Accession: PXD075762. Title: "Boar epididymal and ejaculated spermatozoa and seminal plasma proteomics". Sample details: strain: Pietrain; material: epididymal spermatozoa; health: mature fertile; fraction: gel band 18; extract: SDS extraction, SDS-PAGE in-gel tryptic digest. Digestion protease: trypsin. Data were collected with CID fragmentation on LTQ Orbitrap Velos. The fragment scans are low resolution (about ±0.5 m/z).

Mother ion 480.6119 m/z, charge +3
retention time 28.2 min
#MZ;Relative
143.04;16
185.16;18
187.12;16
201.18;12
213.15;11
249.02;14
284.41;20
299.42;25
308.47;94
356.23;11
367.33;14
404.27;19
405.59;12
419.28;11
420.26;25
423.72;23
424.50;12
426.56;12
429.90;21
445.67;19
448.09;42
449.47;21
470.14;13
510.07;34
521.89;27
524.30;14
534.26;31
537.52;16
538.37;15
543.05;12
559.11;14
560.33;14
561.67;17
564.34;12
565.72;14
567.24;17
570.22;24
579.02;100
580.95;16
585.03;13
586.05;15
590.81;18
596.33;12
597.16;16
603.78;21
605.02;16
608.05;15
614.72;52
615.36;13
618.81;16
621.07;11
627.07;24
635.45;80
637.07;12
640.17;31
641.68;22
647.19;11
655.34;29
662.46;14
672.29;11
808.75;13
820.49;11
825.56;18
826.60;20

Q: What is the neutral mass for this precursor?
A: 1438.814 Da. Working: subtract the proton mass 1.00728 from the m/z, then multiply by 3.

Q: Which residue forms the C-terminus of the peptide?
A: K (lysine).

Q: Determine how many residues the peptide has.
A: 14 residues.

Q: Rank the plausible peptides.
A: GIINAIKDPDAKGK 99%

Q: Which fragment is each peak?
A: 308.47 is y6++; 429.90 is y8++; 521.89 is y10++; 564.34 is b6-H2O; 579.02 is y11++; 615.36 is y6; 618.81 is b12++; 635.45 is y12++; 825.56 is b8

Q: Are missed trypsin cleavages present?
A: Yes; the enzyme missed 2, after K7 and K12.

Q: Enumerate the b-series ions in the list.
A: b8 and b12.

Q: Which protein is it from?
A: NADH dehydrogenase [ubiquinone] 1 alpha subcomplex subunit 9, mitochondrial (NDUFA9, A0A287AE88), residues 248 to 261 (not unique: other genes encoding it, 12).

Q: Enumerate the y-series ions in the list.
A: y6, y8, y10, y11 and y12.